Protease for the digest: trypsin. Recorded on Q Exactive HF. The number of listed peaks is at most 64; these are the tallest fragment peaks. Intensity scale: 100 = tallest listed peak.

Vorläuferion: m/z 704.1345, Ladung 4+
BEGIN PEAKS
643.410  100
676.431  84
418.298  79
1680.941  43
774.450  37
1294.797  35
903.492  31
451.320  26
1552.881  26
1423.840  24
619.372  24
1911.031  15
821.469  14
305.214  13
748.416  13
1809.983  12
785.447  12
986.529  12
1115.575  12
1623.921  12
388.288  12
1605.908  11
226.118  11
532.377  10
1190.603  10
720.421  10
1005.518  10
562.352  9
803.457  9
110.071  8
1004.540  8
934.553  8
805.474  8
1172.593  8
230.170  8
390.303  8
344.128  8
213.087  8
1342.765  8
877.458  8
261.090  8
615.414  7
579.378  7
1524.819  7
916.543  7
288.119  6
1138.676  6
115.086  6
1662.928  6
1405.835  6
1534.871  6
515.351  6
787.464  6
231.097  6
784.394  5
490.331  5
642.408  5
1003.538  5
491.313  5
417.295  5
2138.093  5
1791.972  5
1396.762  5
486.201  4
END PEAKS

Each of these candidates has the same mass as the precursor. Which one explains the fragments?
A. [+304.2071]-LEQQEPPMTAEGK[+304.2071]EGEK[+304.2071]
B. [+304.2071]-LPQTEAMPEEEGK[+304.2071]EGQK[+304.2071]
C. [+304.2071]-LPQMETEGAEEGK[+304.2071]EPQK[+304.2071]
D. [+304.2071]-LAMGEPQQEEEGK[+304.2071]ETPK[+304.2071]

C. Tally of matched b and y ions: 3 for A, 5 for B, 19 for C and 5 for D.

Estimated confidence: very strong
Peak annotations:
451.320,y1
579.378,y2
676.431,y3
805.474,y4
1294.797,y6
1423.840,y7
1552.881,y8
1623.921,y9
1680.941,y10
1809.983,y11
1911.031,y12
418.298,b1
515.351,b2
643.410,b3
774.450,b4
903.492,b5
1004.540,b6
1190.603,b8
2138.093,b14
562.352,y2-NH3
787.464,y4-H2O
1405.835,y7-H2O
1534.871,y8-H2O
1605.908,y9-H2O
803.457,y9-H2O²⁺
1662.928,y10-H2O
1791.972,y11-H2O
986.529,b6-H2O
1115.575,b7-H2O
1172.593,b8-H2O
390.303,a1
615.414,a3
213.087,int(ET-H2O)
226.118,int(PQ)
231.097,int(ET)
261.090,int(ME)
288.119,int(TEG)
486.201,int(PQME)
490.331,int(GK[+304.2071])
619.372,int(EGK[+304.2071])
748.416,int(EEGK[+304.2071])
305.214,intact tag